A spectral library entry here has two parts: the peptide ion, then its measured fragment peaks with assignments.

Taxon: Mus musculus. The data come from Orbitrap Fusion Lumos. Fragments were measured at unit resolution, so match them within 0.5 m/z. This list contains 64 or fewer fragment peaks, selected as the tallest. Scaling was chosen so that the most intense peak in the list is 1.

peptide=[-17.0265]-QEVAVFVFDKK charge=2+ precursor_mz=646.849
x: 120.20 | int: 0.07 | annotation: imm(F)
x: 129.12 | int: 0.55 | annotation: y1-18
x: 130.13 | int: 0.13
x: 136.11 | int: 0.21
x: 143.21 | int: 0.19
x: 147.14 | int: 0.19 | annotation: y1
x: 157.14 | int: 0.09
x: 171.12 | int: 0.12
x: 173.12 | int: 0.08
x: 175.12 | int: 0.12
x: 183.12 | int: 0.09
x: 185.16 | int: 0.12
x: 200.16 | int: 0.10
x: 201.22 | int: 0.11
x: 219.12 | int: 0.27
x: 226.08 | int: 0.20
x: 227.10 | int: 0.07
x: 228.10 | int: 0.07
x: 229.21 | int: 0.11
x: 235.14 | int: 0.08
x: 240.18 | int: 0.09
x: 241.15 | int: 0.11 | annotation: b2
x: 244.16 | int: 0.23
x: 247.15 | int: 0.35
x: 256.16 | int: 0.08
x: 257.19 | int: 0.14 | annotation: y2-18
x: 262.21 | int: 0.07
x: 275.23 | int: 0.48 | annotation: y2
x: 276.26 | int: 0.10
x: 312.19 | int: 0.27 | annotation: a3
x: 313.15 | int: 0.08
x: 318.28 | int: 0.14
x: 340.17 | int: 1.00 | annotation: b3
x: 341.23 | int: 0.16
x: 346.18 | int: 0.11
x: 362.18 | int: 0.08
x: 372.23 | int: 0.08 | annotation: y3-18
x: 373.23 | int: 0.11 | annotation: y3-17
x: 374.30 | int: 0.07
x: 383.25 | int: 0.13 | annotation: a4
x: 384.19 | int: 0.07
x: 390.25 | int: 0.14 | annotation: y3
x: 391.19 | int: 0.20
x: 392.31 | int: 0.08
x: 394.28 | int: 0.07 | annotation: b4-17
x: 411.19 | int: 0.74 | annotation: b4
x: 412.24 | int: 0.17 | annotation: b4 M+1
x: 417.26 | int: 0.07
x: 482.21 | int: 0.07 | annotation: a5
x: 509.19 | int: 0.14
x: 510.30 | int: 0.21 | annotation: b5
x: 518.04 | int: 0.11
x: 519.23 | int: 0.11
x: 537.30 | int: 0.38 | annotation: y4
x: 538.31 | int: 0.11 | annotation: y4 M+1
x: 636.36 | int: 0.30 | annotation: y5
x: 637.37 | int: 0.12 | annotation: y5 M+1
x: 783.45 | int: 0.59 | annotation: y6
x: 784.49 | int: 0.30 | annotation: y6 M+1
x: 882.44 | int: 0.24 | annotation: y7
x: 883.47 | int: 0.11 | annotation: y7 M+1
x: 923.49 | int: 0.07
x: 953.59 | int: 0.13 | annotation: y8
x: 954.63 | int: 0.08 | annotation: y8 M+1
How sure: very high, 99%

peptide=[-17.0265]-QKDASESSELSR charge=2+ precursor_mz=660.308
x: 129.12 | int: 0.85
x: 130.12 | int: 0.09
x: 157.16 | int: 0.08 | annotation: y1-18
x: 175.12 | int: 0.30 | annotation: y1
x: 187.08 | int: 0.07
x: 217.11 | int: 0.08
x: 222.16 | int: 0.38 | annotation: b2-18
x: 223.13 | int: 0.10
x: 226.14 | int: 0.08
x: 240.15 | int: 0.54 | annotation: b2
x: 244.22 | int: 0.08 | annotation: y2-18
x: 245.17 | int: 0.11 | annotation: y2-17
x: 254.17 | int: 0.09
x: 262.10 | int: 0.24 | annotation: y2
x: 272.22 | int: 0.13
x: 288.20 | int: 0.29
x: 309.21 | int: 0.07
x: 325.21 | int: 0.07
x: 327.14 | int: 0.11 | annotation: a3
x: 337.12 | int: 0.45 | annotation: b3-18
x: 338.14 | int: 0.11
x: 341.07 | int: 0.07
x: 343.21 | int: 0.13
x: 351.11 | int: 0.09
x: 355.14 | int: 0.56 | annotation: b3
x: 356.12 | int: 0.14 | annotation: b3 M+1
x: 358.23 | int: 0.09 | annotation: y3-17
x: 375.26 | int: 0.33 | annotation: y3
x: 376.20 | int: 0.09 | annotation: y3 M+1
x: 397.21 | int: 0.07
x: 398.17 | int: 0.14 | annotation: a4
x: 407.26 | int: 0.07
x: 417.20 | int: 0.09
x: 424.22 | int: 0.10
x: 426.22 | int: 0.26 | annotation: b4
x: 442.15 | int: 0.08
x: 468.25 | int: 0.11
x: 485.18 | int: 0.07 | annotation: a5
x: 486.15 | int: 0.07 | annotation: y4-18
x: 495.32 | int: 0.09 | annotation: b5-18
x: 504.29 | int: 0.19 | annotation: y4
x: 513.29 | int: 0.13 | annotation: b5
x: 514.26 | int: 0.07
x: 518.29 | int: 0.07
x: 591.33 | int: 0.32 | annotation: y5
x: 596.34 | int: 0.09
x: 642.23 | int: 0.13 | annotation: b6
x: 643.24 | int: 0.08
x: 651.52 | int: 0.10 | annotation: parent-18(2+)
x: 678.35 | int: 0.99 | annotation: y6
x: 679.29 | int: 0.27 | annotation: y6 M+1
x: 789.34 | int: 0.20 | annotation: y7-18
x: 790.45 | int: 0.07
x: 807.36 | int: 0.61 | annotation: y7
x: 808.37 | int: 0.22 | annotation: y7 M+1
x: 876.41 | int: 0.12 | annotation: y8-18
x: 877.35 | int: 0.11
x: 894.39 | int: 1.00 | annotation: y8
x: 895.37 | int: 0.36 | annotation: y8 M+1
x: 947.45 | int: 0.08 | annotation: y9-18
x: 965.38 | int: 0.39 | annotation: y9
x: 966.47 | int: 0.19 | annotation: y9 M+1
x: 1080.44 | int: 0.47 | annotation: y10
x: 1081.39 | int: 0.30 | annotation: y10 M+1
How sure: very high, 99%

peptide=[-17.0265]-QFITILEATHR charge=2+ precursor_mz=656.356
x: 129.16 | int: 0.10
x: 130.14 | int: 0.11
x: 147.08 | int: 0.11
x: 175.15 | int: 0.32 | annotation: y1
x: 183.20 | int: 0.18
x: 186.26 | int: 0.10
x: 187.15 | int: 0.59
x: 188.11 | int: 0.18
x: 197.14 | int: 0.22
x: 198.19 | int: 0.12
x: 199.19 | int: 0.12
x: 212.16 | int: 0.14
x: 213.15 | int: 0.10
x: 215.18 | int: 0.27
x: 227.27 | int: 0.11
x: 228.21 | int: 0.10
x: 282.24 | int: 0.10
x: 283.21 | int: 0.30
x: 284.19 | int: 0.27
x: 285.22 | int: 0.18
x: 286.14 | int: 0.11
x: 301.21 | int: 0.13
x: 302.17 | int: 0.18
x: 303.16 | int: 0.14
x: 311.21 | int: 0.18
x: 312.18 | int: 0.24 | annotation: y2
x: 313.21 | int: 0.13
x: 344.22 | int: 0.15 | annotation: a3
x: 372.20 | int: 0.19 | annotation: b3
x: 411.21 | int: 0.10
x: 412.22 | int: 0.11
x: 413.20 | int: 0.19 | annotation: y3
x: 454.25 | int: 0.11
x: 455.20 | int: 0.78 | annotation: b4-18
x: 456.24 | int: 0.20
x: 457.26 | int: 0.51
x: 458.29 | int: 0.73
x: 459.28 | int: 0.60
x: 460.27 | int: 0.25
x: 461.35 | int: 0.10
x: 473.26 | int: 0.47 | annotation: b4
x: 484.33 | int: 0.61 | annotation: y4
x: 485.29 | int: 0.11 | annotation: y4 M+1
x: 526.30 | int: 0.11
x: 527.23 | int: 0.10
x: 551.30 | int: 0.15
x: 556.27 | int: 0.11
x: 557.27 | int: 0.24
x: 558.35 | int: 0.25 | annotation: a5
x: 559.29 | int: 0.12
x: 568.31 | int: 0.13 | annotation: b5-18
x: 613.31 | int: 0.55 | annotation: y5
x: 614.28 | int: 0.12 | annotation: y5 M+1
x: 639.30 | int: 0.16
x: 640.34 | int: 0.19
x: 641.31 | int: 0.22
x: 671.38 | int: 0.11
x: 726.38 | int: 1.00 | annotation: y6
x: 727.39 | int: 0.35 | annotation: y6 M+1
x: 785.51 | int: 0.13
x: 839.50 | int: 0.40 | annotation: y7
x: 840.50 | int: 0.13 | annotation: y7 M+1
x: 940.53 | int: 0.33 | annotation: y8
x: 941.47 | int: 0.16 | annotation: y8 M+1
How sure: very high, 99%

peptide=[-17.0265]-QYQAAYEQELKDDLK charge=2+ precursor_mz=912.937
x: 129.06 | int: 0.25 | annotation: y1-18
x: 130.07 | int: 0.12
x: 136.07 | int: 0.23 | annotation: imm(Y)
x: 147.06 | int: 0.20 | annotation: y1
x: 175.11 | int: 0.12
x: 185.13 | int: 0.08
x: 187.13 | int: 0.12
x: 199.14 | int: 0.10
x: 211.10 | int: 0.07
x: 215.11 | int: 0.07
x: 227.21 | int: 0.07
x: 228.17 | int: 0.06
x: 242.19 | int: 0.09 | annotation: y2-18
x: 243.10 | int: 0.07
x: 247.09 | int: 0.16 | annotation: a2
x: 258.16 | int: 0.13 | annotation: b2-17
x: 260.19 | int: 0.11 | annotation: y2
x: 261.13 | int: 0.08
x: 275.08 | int: 0.15 | annotation: b2
x: 292.09 | int: 0.13
x: 293.19 | int: 0.07
x: 298.12 | int: 0.07
x: 357.27 | int: 0.06 | annotation: y3-18
x: 359.07 | int: 0.07
x: 369.00 | int: 0.12
x: 375.21 | int: 0.17 | annotation: y3
x: 376.28 | int: 0.06
x: 383.01 | int: 0.06
x: 403.09 | int: 1.00 | annotation: b3
x: 404.09 | int: 0.18 | annotation: b3 M+1
x: 421.21 | int: 0.08
x: 425.16 | int: 0.06
x: 426.99 | int: 0.08
x: 428.13 | int: 0.08
x: 429.37 | int: 0.07
x: 472.16 | int: 0.10 | annotation: y4-18
x: 474.14 | int: 0.53 | annotation: b4
x: 475.14 | int: 0.11 | annotation: b4 M+1
x: 483.19 | int: 0.07
x: 486.21 | int: 0.08
x: 490.21 | int: 0.11 | annotation: y4
x: 495.14 | int: 0.06
x: 540.50 | int: 0.06
x: 545.24 | int: 0.14 | annotation: b5
x: 597.16 | int: 0.06
x: 601.24 | int: 0.07 | annotation: y5-17
x: 618.29 | int: 0.12 | annotation: y5
x: 640.53 | int: 0.07
x: 683.84 | int: 0.08
x: 708.28 | int: 0.07 | annotation: b6
x: 712.38 | int: 0.09
x: 731.48 | int: 0.13 | annotation: y6
x: 732.37 | int: 0.06 | annotation: y6 M+1
x: 759.16 | int: 0.10
x: 787.39 | int: 0.06
x: 860.51 | int: 0.08 | annotation: y7
x: 861.32 | int: 0.07
x: 881.18 | int: 0.09
x: 971.32 | int: 0.08
x: 988.31 | int: 0.07
x: 1099.52 | int: 0.10 | annotation: y9-18
x: 1117.46 | int: 0.11 | annotation: y9
x: 1118.41 | int: 0.07 | annotation: y9 M+1
x: 1280.64 | int: 0.13 | annotation: y10
How sure: very high, 99%

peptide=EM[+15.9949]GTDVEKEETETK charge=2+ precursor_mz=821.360
x: 129.23 | int: 0.98
x: 130.09 | int: 0.57
x: 138.05 | int: 0.53
x: 147.09 | int: 1.00 | annotation: y1
x: 175.20 | int: 0.68
x: 185.10 | int: 0.34
x: 195.07 | int: 0.80
x: 195.96 | int: 0.85
x: 204.00 | int: 0.31
x: 213.01 | int: 0.54
x: 248.22 | int: 0.66 | annotation: y2
x: 258.16 | int: 0.36
x: 259.10 | int: 0.53 | annotation: b2-18
x: 277.29 | int: 0.32
x: 290.16 | int: 0.62
x: 291.16 | int: 0.31
x: 316.13 | int: 0.63 | annotation: b3-18
x: 320.29 | int: 0.34
x: 333.12 | int: 0.31
x: 335.13 | int: 0.31
x: 338.08 | int: 0.75
x: 362.42 | int: 0.44
x: 366.03 | int: 0.41
x: 378.08 | int: 0.43
x: 399.05 | int: 0.32
x: 427.77 | int: 0.42
x: 445.03 | int: 0.34
x: 470.34 | int: 0.42
x: 478.35 | int: 0.33 | annotation: y4
x: 486.15 | int: 0.35
x: 488.19 | int: 0.42
x: 522.11 | int: 0.42
x: 532.05 | int: 0.42 | annotation: b5-18
x: 546.83 | int: 0.50 | annotation: y9(2+)
x: 550.30 | int: 0.32 | annotation: b5
x: 557.18 | int: 0.33
x: 571.41 | int: 0.32
x: 589.08 | int: 0.35
x: 594.12 | int: 0.50
x: 603.44 | int: 0.34
x: 607.13 | int: 0.46 | annotation: y5
x: 608.98 | int: 0.31
x: 623.58 | int: 0.62
x: 625.80 | int: 0.46
x: 696.84 | int: 0.79
x: 701.98 | int: 0.37
x: 718.41 | int: 0.32
x: 723.75 | int: 0.39
x: 736.43 | int: 0.57 | annotation: y6
x: 739.18 | int: 0.38
x: 757.42 | int: 0.60
x: 780.94 | int: 0.43
x: 795.63 | int: 0.51
x: 803.23 | int: 0.60
x: 812.96 | int: 0.31
x: 847.24 | int: 0.39
x: 864.60 | int: 0.32 | annotation: y7
x: 953.47 | int: 0.35
x: 972.94 | int: 0.34
x: 993.35 | int: 0.53 | annotation: y8
x: 1044.76 | int: 0.39
x: 1092.26 | int: 0.49 | annotation: y9
x: 1277.75 | int: 0.31
x: 1366.46 | int: 0.35
How sure: very high, 99%